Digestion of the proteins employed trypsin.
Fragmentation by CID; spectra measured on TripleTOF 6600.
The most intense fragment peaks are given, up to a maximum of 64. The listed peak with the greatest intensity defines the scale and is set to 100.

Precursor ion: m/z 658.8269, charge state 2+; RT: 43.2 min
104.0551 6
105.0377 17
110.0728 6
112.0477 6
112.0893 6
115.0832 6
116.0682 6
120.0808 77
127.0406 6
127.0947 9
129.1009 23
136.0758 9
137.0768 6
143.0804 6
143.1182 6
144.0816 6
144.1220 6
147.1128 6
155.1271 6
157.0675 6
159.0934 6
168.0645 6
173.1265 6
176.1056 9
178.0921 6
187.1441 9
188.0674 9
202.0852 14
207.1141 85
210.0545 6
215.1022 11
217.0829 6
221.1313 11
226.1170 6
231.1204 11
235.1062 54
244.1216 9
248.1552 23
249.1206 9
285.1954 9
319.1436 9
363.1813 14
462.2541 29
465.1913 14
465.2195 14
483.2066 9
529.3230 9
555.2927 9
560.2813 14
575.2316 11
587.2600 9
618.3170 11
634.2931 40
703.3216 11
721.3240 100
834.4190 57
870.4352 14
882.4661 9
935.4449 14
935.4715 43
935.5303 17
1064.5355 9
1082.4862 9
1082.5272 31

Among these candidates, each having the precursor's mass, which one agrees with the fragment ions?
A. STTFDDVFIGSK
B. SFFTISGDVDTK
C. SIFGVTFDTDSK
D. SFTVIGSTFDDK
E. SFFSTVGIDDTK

B, i.e. SFFTISGDVDTK. Matched b and y ions stand at 1 for A, 9 for B, 1 for C, 3 for D and 5 for E.

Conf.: firm
Peak labels: y1 at 147.1128, y2 at 248.1552, y3 at 363.1813, y4 at 462.2541, y6 at 634.2931, y7 at 721.3240, y8 at 834.4190, y9 at 935.4715, y10 at 1082.5272, b2 at 235.1062, y1-H2O at 129.1009, y7-H2O at 703.3216, y10-H2O at 1064.5355, b4-H2O at 465.2195, a2 at 207.1141, internal DV at 215.1022, internal FT at 249.1206, imm F at 120.0808